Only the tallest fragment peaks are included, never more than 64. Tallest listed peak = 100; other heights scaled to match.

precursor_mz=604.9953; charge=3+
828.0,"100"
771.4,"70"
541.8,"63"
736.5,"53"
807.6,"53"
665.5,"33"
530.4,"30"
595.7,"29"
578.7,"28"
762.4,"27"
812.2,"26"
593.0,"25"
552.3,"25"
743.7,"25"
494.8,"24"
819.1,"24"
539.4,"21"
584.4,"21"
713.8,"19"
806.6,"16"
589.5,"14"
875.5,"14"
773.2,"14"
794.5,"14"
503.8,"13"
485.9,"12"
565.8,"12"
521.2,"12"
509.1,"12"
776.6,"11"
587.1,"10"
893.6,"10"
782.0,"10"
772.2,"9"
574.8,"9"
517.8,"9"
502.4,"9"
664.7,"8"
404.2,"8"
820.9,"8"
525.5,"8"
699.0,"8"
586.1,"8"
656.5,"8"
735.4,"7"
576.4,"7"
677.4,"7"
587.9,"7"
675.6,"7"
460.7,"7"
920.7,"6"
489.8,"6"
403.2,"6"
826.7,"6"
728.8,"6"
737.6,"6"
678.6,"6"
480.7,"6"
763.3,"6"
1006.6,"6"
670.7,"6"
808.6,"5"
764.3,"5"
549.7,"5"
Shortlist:
1. GTLDDK(+8.01)GPTIAAYYAIK(+8.01) (almost certain, 99%)
Modifications: a heavy SILAC label on K6 and a heavy SILAC label on K17; Molecular formula: C70[13C]12H129N15[15N]4O26; Calculated monoisotopic mass: 1811.9640 Da; Share of listed intensity explained: 41%; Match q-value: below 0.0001; Protein's organism: Staphylococcus aureus; Measured neutral mass: 1811.964 Da; Residues whose order the peaks leave open: G1-T2, D4-T9, Y13-K17
What each peak is:
665.5 → y5
736.5 → y6
807.6 → y7
920.7 → y8
771.4 → y14^2
828.0 → y15^2
893.6 → b9
1006.6 → b10
503.8 → b10^2
539.4 → b11^2
574.8 → b12^2
677.4 → b7-H2O
875.5 → b9-H2O
530.4 → b11-H2O^2
502.4 → y4 or b5
737.6 → y6+i
808.6 → y7+i

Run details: Material from Staphylococcus aureus subsp. aureus str. Newman was analysed. Protease for the digest: trypsin. The spectra were recorded with CID fragmentation. Fragment masses are of low resolution, good to about 0.5 m/z.